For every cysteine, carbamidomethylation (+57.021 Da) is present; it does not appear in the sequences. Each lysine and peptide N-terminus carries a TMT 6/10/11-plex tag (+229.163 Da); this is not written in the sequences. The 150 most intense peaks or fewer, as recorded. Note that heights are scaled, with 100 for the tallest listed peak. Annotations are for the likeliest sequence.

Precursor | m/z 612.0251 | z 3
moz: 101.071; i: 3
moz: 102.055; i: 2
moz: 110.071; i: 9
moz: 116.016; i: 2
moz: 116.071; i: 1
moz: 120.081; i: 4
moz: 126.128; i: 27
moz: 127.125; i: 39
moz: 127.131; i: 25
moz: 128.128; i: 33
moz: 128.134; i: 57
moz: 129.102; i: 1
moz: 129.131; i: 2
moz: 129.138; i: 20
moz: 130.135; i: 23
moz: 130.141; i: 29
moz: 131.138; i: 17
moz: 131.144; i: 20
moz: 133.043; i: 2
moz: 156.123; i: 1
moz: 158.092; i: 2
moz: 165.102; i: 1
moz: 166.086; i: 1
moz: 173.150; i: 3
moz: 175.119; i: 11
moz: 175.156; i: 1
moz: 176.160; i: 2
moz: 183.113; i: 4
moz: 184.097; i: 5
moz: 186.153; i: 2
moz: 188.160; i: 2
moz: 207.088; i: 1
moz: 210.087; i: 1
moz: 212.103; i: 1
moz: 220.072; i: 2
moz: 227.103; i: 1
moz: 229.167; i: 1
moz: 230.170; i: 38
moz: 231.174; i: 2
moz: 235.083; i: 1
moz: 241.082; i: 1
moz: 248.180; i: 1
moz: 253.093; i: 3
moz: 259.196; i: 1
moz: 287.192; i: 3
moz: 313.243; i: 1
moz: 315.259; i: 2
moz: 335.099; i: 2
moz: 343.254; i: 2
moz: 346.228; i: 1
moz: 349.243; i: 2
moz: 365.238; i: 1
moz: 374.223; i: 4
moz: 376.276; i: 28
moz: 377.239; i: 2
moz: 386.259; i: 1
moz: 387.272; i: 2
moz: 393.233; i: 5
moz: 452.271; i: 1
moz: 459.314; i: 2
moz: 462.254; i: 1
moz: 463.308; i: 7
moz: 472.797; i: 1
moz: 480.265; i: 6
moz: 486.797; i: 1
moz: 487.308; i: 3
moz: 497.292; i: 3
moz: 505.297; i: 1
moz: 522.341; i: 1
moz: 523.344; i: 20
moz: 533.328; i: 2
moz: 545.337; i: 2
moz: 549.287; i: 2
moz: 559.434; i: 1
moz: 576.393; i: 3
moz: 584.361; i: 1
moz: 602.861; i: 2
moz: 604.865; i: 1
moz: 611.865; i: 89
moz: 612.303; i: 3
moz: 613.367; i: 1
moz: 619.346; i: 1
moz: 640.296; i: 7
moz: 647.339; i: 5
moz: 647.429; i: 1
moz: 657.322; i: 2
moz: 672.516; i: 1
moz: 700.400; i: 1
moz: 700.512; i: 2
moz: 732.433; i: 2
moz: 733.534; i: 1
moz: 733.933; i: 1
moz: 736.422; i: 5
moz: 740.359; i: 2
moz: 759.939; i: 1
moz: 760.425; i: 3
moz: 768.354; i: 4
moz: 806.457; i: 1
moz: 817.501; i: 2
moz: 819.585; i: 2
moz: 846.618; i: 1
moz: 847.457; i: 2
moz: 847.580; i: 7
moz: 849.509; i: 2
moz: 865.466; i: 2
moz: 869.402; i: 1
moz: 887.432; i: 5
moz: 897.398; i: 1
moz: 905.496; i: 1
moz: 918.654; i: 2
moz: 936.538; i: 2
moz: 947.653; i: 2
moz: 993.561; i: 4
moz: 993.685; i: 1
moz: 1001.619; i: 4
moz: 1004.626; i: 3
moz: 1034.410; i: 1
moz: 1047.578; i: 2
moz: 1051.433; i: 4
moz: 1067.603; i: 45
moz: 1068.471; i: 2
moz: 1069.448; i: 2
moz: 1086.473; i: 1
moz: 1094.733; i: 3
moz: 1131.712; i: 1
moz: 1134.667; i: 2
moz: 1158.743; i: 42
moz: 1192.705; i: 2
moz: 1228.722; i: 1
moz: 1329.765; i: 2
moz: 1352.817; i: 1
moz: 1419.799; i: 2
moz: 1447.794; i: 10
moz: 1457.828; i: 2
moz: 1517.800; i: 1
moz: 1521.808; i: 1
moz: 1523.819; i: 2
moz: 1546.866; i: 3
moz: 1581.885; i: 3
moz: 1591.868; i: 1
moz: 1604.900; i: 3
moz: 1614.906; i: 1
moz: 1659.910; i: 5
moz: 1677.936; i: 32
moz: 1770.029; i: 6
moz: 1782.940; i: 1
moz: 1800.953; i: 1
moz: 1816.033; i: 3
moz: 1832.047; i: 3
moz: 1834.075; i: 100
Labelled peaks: 175.119: y1; 387.272: y3; 700.400: y6; 1228.722: y9; 1329.765: y10; 1457.828: y11; 377.239: b1; 505.297: b2; 1134.667: b6; 1447.794: b9; 1546.866: b10; 158.092: y1-17; 349.243: a1; 1419.799: a9; 101.071: immonium Q; 102.055: immonium E; 120.081: immonium F; 230.170: tag ion; 126.128: tag reporter; 127.125: tag reporter; 127.131: tag reporter; 128.128: tag reporter; 128.134: tag reporter; 129.131: tag reporter; 129.138: tag reporter; 130.135: tag reporter; 130.141: tag reporter; 131.138: tag reporter; 131.144: tag reporter; 231.174: tag ion+i
Rank 1: FQTGNKSPEVLR
Probability: 0.90
PTMs: only the fixed ones | Calculated mass: 1833.0514 Da | Matched intensity: 39% | Backbone bonds with an ion: 7 of 11 | Measured neutral mass: 1833.053 Da | Order not fixed by the main ion series: G4-K6, S7-E9

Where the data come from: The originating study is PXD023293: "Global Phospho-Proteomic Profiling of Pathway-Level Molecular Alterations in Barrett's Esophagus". This sample is of Homo sapiens origin. Recorded for this sample: material: esophageal biopsy; multiplexed: Barrett's esophagus, paired adjacent normal and non-Barrett's control biopsies. Protease: trypsin. Acquisition instrument: Q Exactive HF-X. Fragment peaks have been charge-reduced to 1+ wherever their charge could be determined.